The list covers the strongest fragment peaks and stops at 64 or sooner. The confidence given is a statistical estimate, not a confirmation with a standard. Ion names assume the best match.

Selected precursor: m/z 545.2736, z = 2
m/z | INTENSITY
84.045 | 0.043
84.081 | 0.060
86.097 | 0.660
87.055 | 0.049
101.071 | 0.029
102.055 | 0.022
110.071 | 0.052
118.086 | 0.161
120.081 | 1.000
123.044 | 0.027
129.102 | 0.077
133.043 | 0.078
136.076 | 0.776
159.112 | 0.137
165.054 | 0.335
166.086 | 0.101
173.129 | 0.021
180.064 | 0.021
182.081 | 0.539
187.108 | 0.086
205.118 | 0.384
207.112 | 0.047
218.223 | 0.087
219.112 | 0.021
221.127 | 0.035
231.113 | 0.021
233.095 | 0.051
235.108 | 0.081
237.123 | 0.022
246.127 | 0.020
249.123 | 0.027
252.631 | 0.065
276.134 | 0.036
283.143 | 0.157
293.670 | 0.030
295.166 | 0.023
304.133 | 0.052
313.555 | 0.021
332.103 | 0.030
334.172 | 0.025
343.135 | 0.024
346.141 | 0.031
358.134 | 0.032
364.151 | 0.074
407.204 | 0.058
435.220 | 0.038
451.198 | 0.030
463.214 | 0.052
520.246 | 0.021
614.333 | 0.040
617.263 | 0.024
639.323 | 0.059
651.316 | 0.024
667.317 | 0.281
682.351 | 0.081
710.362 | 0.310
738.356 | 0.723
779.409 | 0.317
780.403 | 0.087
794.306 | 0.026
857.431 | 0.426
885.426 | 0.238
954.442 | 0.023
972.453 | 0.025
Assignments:
118.086,y1
205.118,y2
407.204,b3
252.631,b4++
667.317,b5
738.356,b6
885.426,b7
972.453,b8
187.108,y2-H2O
334.172,y3-H2O
954.442,b8-H2O
639.323,a5
710.362,a6
857.431,a7
207.112,int. YA-CO
219.112,int. AF
235.108,int. YA
120.081,imm. F
136.076,imm. Y
Likeliest peptide: RSYPYAFSV (very strong)
Modified residues: none
Protein match: BCL-6 corepressor-like protein 1 (BCORL1, Q5H9F3)
Location: 500-508
Order taken from the database: R1-Y3

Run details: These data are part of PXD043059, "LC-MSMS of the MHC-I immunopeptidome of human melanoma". The sample material stems from Homo sapiens. Sample conditions: extract: MHC class I immunoprecipitated peptides. Was there a digestion step? No, the peptides were measured without protease treatment. Run on orbitrap.